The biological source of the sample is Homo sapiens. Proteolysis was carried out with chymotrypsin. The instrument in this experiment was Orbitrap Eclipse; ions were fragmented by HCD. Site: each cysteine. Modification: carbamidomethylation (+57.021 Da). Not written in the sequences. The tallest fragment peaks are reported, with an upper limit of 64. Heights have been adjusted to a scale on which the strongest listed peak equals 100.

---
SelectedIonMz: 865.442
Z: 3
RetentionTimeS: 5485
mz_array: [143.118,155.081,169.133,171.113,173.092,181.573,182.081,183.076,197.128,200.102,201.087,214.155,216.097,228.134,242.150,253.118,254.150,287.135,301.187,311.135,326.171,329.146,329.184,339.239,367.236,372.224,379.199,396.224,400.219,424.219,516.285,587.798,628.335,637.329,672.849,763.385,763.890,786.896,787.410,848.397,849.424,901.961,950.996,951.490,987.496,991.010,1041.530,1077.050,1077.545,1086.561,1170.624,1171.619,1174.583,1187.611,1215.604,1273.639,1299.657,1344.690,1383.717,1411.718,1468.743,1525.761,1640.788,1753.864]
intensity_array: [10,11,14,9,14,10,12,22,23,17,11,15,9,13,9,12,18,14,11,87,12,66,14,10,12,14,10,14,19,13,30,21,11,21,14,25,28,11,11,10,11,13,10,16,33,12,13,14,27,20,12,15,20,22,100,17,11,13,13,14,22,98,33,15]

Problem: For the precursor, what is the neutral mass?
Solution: Computed: 2593.304 Da. Method: (m/z − 1.00728) × 3.

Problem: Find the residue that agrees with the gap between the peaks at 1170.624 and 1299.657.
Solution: The peaks are 129.033 apart, matching glutamate (E) with residue mass 129.043.

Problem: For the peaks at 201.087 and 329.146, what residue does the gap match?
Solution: The match is glutamine (Q): gap 128.059, residue mass 128.059.

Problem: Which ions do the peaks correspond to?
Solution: 1525.76 y13, 311.14 b3-H2O, 329.15 b3, 1640.79 y14, 763.89 y13++ isotope, 1077.55 y20++ isotope, 763.39 y13++, 183.08 b2-H2O, 1171.62 y10 isotope, 1753.86 y15, 329.18 int TGGI, 287.14 int ATGG, 173.09 a2, 1077.05 y20++, 228.13 int GGI, 424.22 b4-H2O, 1041.53 y19++, 991.01 y18++, 182.08 y1, 326.17 int IDP, 1170.62 y10, 253.12 y2, 1299.66 y11, 201.09 b2, 216.10 int TGG

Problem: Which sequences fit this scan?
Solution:
#1 EAQIATGGIIDPEESHRLPVEVAY (99%)

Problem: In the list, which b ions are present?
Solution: b2 and b3.